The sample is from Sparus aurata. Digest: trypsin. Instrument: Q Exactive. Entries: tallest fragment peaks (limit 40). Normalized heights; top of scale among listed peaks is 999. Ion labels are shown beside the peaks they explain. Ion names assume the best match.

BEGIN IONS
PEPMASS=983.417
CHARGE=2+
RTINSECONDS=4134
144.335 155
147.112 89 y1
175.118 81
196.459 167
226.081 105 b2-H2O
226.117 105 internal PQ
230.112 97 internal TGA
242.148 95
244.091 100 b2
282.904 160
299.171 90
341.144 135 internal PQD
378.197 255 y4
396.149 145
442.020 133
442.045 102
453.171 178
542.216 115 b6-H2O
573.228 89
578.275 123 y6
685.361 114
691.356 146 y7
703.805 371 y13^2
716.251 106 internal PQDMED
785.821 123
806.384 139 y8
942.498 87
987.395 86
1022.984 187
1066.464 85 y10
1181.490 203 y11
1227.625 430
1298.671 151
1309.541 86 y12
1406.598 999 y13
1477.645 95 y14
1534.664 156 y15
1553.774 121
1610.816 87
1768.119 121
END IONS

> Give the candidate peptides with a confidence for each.
ENSTGAPQDMEDLAESSGK
Match probability: 99%

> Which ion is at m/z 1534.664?
m/z 1534.664 is y15: the last 15 residues (GAPQDMEDLAESSGK), charge 1+.

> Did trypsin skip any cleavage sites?
There are none.

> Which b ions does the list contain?
b2.

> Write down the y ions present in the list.
y1, y4, y6, y7, y8, y10, y11, y12, y13, y14 and y15.